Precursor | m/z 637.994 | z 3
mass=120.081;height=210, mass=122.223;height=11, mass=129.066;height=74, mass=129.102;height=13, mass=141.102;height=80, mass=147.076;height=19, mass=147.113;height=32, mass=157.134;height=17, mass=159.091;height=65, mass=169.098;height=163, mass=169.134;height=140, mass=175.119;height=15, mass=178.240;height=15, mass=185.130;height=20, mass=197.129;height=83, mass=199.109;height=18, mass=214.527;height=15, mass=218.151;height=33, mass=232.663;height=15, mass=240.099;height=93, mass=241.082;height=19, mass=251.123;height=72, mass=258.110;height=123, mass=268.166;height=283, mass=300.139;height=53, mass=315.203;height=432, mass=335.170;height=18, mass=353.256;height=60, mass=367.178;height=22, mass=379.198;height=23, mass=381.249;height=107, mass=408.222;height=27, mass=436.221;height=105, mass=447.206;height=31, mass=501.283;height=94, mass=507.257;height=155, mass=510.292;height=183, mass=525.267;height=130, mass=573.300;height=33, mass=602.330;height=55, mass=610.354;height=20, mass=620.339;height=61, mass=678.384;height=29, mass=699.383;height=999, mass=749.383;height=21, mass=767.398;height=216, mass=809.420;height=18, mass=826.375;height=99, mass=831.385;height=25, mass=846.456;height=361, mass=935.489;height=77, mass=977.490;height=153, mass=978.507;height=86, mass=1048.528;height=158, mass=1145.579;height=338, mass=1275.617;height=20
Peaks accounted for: 147.113 is y1 +K, 218.151 is y2 +A, 315.203 is y3 +P, 501.283 is y4 +W, 602.330 is y5 +T, 699.383 is y6 +P, 846.456 is y7 +F, 977.490 is y8 +M, 1048.528 is y9 +A, 1145.579 is y10 +P, 573.300 is y10^2, 258.110 is b2 +EQ, 525.267 is b5 +PVA, 767.398 is b7 +IE, 935.489 is b9 +PA, 129.102 is y1-H2O, 240.099 is b2-H2O, 241.082 is b2-NH3, 436.221 is b4-H2O, 507.257 is b5-H2O, 620.339 is b6-H2O, 749.383 is b7-H2O, 141.102 is int PA-CO, 157.134 is int AI-CO, 169.098 is int PA, 169.134 is int PV-CO, 185.130 is int AI, 197.129 is int PV, 199.109 is int PT, 268.166 is int PVA, 300.139 is int PAM, 381.249 is int PVAI, 447.206 is int PAMF, 510.292 is int PVAIE, 120.081 is Imm-F, 159.091 is Imm-W
Proposed peptide: EQPVAIEPAMFPTWPAK
How sure: 0.99
Monoisotopic mass: 1910.9601 Da | Backbone bonds with an ion: 12 of 16 | Measured neutral mass: 1910.960 Da

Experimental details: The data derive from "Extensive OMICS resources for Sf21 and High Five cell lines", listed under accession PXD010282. Species listed for the study: Spodoptera frugiperda and Trichoplusia ni. Sample conditions: strain: High Five; material: cells; extract: tryptic peptides, high pH reversed-phase prefractionated; method: MaxQuant Andromeda peak list, HCD FTMS. Protein digestion was performed with trypsin. Processing: isotope clusters collapsed and converted to charge 1; other peaks left as measured.